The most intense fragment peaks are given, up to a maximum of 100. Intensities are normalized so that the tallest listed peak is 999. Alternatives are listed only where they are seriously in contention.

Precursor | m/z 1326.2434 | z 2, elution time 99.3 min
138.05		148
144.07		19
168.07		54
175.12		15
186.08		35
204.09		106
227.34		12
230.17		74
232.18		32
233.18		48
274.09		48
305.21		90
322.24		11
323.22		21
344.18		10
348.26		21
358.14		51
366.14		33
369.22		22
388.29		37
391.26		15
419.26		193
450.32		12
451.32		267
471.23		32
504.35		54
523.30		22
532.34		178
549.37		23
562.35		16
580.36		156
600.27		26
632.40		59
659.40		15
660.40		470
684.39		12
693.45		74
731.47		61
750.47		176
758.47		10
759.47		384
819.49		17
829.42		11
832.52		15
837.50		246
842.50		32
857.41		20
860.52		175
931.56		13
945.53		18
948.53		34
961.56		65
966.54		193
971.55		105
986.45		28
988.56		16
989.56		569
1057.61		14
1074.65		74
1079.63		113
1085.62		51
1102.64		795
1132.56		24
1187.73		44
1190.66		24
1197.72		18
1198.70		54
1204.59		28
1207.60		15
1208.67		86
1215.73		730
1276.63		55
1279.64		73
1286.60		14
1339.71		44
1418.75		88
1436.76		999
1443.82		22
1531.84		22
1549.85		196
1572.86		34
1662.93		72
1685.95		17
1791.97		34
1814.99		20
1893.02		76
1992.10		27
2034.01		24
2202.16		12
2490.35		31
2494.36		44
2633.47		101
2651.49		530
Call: [TMTpro]-NLQVTELLPMEIESGLEK[TMTpro]
Probability: 99%
PTMs: a TMTpro tag on the N-terminus and a TMTpro tag on K18 | Molecular formula: C105[13C]14H201N23[15N]4O37S | Monoisotopic mass: 2650.4749 Da | Error: -1.0 ppm | Explained intensity: 85% | Backbone bonds with an ion: 17 of 17 | Source protein: Complex I assembly factor TIMMDC1, mitochondrial (Timmdc1, Q6AY94) | Residues: 239-256 | Taxon: Rattus norvegicus | Precursor neutral mass: 2650.472 Da | Residues whose order the peaks leave open: none
Fragment ions:
305.21 → intact tag
344.18 → int. TEL
358.14 → int. PME
391.26 → a1
419.26 → b1
451.32 → y1
471.23 → int. LPME
504.35 → a2
532.34 → b2
562.35 → y2-H2O
580.36 → y2
600.27 → int. PMEIE
632.40 → a3
660.40 → b3
693.45 → y3
731.47 → a4
750.47 → y4
759.47 → b4
819.49 → y5-H2O
832.52 → a5
837.50 → y5
842.50 → b5-H2O
860.52 → b5
948.53 → y6-H2O
961.56 → a6
966.54 → y6
971.55 → b6-H2O
989.56 → b6
1074.65 → a7
1079.63 → y7
1085.62 → b7-NH3
1102.64 → b7
1187.73 → a8
1190.66 → y8-H2O
1197.72 → b8-H2O
1198.70 → b8-NH3
1208.67 → y8
1215.73 → b8
1339.71 → y9
1418.75 → y10-H2O
1436.76 → y10
1443.82 → b10
1531.84 → y11-H2O
1549.85 → y11
1572.86 → b11
1662.93 → y12
1685.95 → b12
1791.97 → y13
1814.99 → b13
1893.02 → y14
1992.10 → y15
2651.49 → precursor

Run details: The sample derives from Rattus norvegicus. Sample details: material: hippocampus; time: aged (70 weeks old at start); tmt mix: ethanol gavage and water gavage rats; fraction: 2. Digestion protease: trypsin. For these measurements the instrument was Q Exactive HF.